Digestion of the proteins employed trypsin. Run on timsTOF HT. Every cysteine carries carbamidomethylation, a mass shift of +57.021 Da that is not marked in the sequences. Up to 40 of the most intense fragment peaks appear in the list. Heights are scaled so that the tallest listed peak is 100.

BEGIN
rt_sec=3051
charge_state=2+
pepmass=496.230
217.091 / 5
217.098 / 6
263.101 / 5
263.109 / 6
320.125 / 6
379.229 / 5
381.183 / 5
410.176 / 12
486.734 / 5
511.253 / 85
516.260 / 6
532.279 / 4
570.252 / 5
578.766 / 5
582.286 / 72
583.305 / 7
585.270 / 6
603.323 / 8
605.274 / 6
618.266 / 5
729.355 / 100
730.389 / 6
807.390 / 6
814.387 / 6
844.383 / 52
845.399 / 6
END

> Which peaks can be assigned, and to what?
511.25 -> y5 | 582.29 -> y6 +A | 729.36 -> y7 +F | 844.38 -> y8 +D | 263.10 -> b2 +FD | 410.18 -> b3 +F

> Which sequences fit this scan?
FDFAGGSYK
Match confidence: firm, 99%